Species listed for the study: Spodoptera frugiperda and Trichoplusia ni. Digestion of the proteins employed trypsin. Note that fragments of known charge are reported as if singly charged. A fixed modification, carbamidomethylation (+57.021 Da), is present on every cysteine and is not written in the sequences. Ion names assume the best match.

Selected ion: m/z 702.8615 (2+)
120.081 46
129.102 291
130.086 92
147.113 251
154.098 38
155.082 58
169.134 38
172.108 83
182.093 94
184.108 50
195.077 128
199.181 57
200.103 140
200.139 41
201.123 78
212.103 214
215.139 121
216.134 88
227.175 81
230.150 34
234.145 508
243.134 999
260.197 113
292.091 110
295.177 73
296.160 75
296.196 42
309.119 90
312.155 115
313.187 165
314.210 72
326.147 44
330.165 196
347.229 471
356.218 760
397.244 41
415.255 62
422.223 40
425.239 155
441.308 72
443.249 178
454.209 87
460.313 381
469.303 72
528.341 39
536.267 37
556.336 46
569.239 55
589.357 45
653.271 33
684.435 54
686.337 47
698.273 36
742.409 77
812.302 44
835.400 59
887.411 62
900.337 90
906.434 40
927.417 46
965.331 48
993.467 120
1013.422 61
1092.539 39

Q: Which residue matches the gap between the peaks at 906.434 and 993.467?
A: The interval measures 87.033 and matches serine (S), residue mass 87.032.

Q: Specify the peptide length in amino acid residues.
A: It contains 14 residues.

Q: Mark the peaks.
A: 129.102 = y1-H2O | 130.086 = y1-NH3 | 147.113 = y1 | 172.108 = a2 | 182.093 = b2-H2O | 200.103 = b2 | 230.150 = y2-H2O | 295.177 = b3-H2O | 296.160 = b3-NH3 | 313.187 = b3 | 422.223 = y4 | 536.267 = y5 | 835.400 = y8 | 906.434 = y9 | 993.467 = y10 | 1092.539 = y11

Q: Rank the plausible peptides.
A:
1. QALVSAMPANSSTK, 0.99

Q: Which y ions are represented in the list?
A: y1, y4, y5, y8, y9, y10 and y11.

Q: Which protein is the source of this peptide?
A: Centromere protein L (LOC118265657, A0A2H1W3H5, Spodoptera frugiperda), residues 63 to 76.

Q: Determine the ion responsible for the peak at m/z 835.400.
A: That peak, m/z 835.400, is y8: the last 8 residues (MPANSSTK), charge 1+.